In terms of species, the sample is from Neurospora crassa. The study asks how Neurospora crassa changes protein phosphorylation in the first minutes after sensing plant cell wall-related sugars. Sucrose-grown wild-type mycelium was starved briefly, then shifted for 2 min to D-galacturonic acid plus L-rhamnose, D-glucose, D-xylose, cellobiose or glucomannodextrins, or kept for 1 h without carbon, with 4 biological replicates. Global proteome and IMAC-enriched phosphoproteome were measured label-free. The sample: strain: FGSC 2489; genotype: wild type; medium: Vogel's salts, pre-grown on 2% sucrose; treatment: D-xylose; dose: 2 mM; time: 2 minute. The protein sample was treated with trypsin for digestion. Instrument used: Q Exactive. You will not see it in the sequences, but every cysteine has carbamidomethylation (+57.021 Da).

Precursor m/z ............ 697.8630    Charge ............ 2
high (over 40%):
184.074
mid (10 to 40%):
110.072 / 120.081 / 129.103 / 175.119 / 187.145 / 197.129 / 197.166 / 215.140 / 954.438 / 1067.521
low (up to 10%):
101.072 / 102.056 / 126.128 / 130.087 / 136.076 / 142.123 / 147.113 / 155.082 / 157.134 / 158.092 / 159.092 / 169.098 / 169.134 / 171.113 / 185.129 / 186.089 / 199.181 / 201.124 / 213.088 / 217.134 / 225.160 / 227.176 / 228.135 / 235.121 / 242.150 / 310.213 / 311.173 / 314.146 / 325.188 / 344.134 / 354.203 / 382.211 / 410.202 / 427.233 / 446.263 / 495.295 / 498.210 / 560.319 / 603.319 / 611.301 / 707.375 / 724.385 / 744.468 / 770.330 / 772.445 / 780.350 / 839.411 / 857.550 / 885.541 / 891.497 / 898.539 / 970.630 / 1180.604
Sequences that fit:
* ITILDDIICYR	0.90
Mods: only the fixed ones | Calculated monoisotopic mass: 1393.7275 Da | Explained intensity: 26% | Backbone bonds with an ion: 8 of 10 | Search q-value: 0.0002 | From protein: Sacsin/Nov domain-containing protein (NCU03811, Q1K7G1) | Residues: 1215-1225 | Species: Neurospora crassa | Order taken from the database: I1-T2, C9-Y10
Ion assignments: y7 (954.44); a2 (187.15); y1 (175.12); b2 (215.14); b2-18 (197.13); y8 (1067.52); y6 (839.41); b3-18 (310.21); imm. Y (136.08); y5 (724.39); y4 (611.30); y9 (1180.60); y3 (498.21); y1-17 (158.09)